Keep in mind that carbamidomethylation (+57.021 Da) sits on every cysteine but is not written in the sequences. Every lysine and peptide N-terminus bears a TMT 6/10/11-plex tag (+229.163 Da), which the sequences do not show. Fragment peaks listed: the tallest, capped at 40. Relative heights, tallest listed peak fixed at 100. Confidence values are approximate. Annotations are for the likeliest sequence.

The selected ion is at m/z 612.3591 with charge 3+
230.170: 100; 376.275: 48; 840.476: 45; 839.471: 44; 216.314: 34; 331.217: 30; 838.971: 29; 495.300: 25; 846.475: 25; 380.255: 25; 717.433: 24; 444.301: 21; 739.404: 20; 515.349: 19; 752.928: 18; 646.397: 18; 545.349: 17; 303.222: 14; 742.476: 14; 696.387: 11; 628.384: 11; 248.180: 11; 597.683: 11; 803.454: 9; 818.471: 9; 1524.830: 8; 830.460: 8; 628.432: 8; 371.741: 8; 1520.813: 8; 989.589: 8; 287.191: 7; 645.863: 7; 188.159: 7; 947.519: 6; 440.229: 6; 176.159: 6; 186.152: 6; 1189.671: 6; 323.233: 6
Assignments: 376.275 is y1, 323.233 is y3(2+), 380.255 is y4(2+), 989.589 is y6, 495.300 is y6(2+), 1189.671 is y8, 645.863 is y9(2+), 696.387 is y10(2+), 752.928 is y11(2+), 331.217 is b1, 444.301 is b2, 545.349 is b3, 646.397 is b4, 717.433 is b5, 846.475 is b6, 947.519 is b7, 515.349 is y2-NH3, 628.432 is y3-NH3, 742.476 is y4-NH3, 371.741 is y4-NH3(2+), 628.384 is b4-H2O, 303.222 is a1, 230.170 is cleaved tag
ID: TLTTAETENLRK
Conf.: 99%
Mass error: -0.6 ppm
Bonds covered: 10 of 11
Termini: one end was not made by the enzyme

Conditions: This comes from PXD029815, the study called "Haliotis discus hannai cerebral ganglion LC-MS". Sample species: Haliotis discus hannai. The protease used was trypsin. Fragmentation by HCD; spectra measured on LTQ FT.